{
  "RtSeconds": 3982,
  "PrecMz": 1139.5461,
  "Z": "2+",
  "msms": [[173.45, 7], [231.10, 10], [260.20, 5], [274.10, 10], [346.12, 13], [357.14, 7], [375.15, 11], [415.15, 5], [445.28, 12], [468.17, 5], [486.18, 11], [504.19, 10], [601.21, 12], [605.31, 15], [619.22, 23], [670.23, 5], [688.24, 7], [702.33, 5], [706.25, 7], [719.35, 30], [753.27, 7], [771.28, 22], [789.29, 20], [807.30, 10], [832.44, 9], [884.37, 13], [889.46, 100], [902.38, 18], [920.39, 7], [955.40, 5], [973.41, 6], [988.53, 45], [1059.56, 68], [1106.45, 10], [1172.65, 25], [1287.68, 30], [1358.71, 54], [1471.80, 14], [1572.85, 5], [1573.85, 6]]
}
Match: SGETEDSTIADIAVGLNC[Carbamidomethyl]GQIK (very high)
Mods: carbamidomethylation on C18
Chemical formula: C93H156N26O38S
Calculated mass: 2277.0795 Da
Intensity explained: 90%
Bond coverage: 17 of 21
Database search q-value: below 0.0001
Ions assigned:
231.10: internal ET
260.20: y2
274.10: b3
346.12: internal TED
357.14: b4-H2O
375.15: b4
445.28: y4
486.18: b5-H2O
504.19: b5
601.21: b6-H2O
605.31: y5
619.22: b6
688.24: b7-H2O
702.33: y6-NH3
706.25: b7
719.35: y6
789.29: b8-H2O
807.30: b8
832.44: y7
889.46: y8
902.38: b9-H2O
920.39: b9
973.41: b10-H2O
988.53: y9
1059.56: y10
1106.45: b11
1172.65: y11
1287.68: y12
1358.71: y13
1471.80: y14
1572.85: y15
1573.85: y15 isotope

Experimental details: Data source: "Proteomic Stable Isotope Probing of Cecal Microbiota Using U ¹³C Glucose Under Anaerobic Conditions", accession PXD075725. Sample details: organism: mouse cecal microbiota; treatment: 100% U-13C glucose labelling; medium: deoxygenated M9 medium with 0.3 g/L sodium thioglycolate; setting: anaerobic incubation. Digestion of the proteins employed trypsin. The peptide ions were fragmented by HCD; the mass spectrometer was Orbitrap Fusion Lumos.